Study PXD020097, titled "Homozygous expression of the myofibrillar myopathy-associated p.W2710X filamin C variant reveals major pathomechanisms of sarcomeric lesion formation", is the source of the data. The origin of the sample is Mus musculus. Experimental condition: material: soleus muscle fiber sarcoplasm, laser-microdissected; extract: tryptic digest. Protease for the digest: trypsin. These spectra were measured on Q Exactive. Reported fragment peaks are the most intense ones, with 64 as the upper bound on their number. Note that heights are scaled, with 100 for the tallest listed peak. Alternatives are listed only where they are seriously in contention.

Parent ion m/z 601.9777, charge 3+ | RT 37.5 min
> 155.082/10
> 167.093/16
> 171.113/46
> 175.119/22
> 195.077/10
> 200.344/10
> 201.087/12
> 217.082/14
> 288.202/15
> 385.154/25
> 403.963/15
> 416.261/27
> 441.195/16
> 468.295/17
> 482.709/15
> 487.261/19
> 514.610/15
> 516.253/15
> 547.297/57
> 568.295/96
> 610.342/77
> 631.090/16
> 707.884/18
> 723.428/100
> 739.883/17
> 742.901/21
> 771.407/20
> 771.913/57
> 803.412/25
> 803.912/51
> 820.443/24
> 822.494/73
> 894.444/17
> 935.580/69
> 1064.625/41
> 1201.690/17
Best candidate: TPGAM[Oxidation]EHELVLH[Carbamidomethyl]QLR
Confidence in the match: fair
Could also be: TP[Oxidation]GAMEHELVLH[Carbamidomethyl]QLR, speculative
The peaks do not settle the modification site.
Observed mass: 1802.911 Da
Explained peaks (top candidate): 155.082 = internal-PG | 171.113 = a2 | 175.119 = y1 | 288.202 = y2 | 416.261 = y3 | 468.295 = y7^2 | 482.709 = b9-18^2 | 568.295 = y14^3 | 610.342 = y4 | 723.428 = y5 | 803.412 = y13^2 | 822.494 = y6 | 935.580 = y7 | 1064.625 = y8 | 1201.690 = y9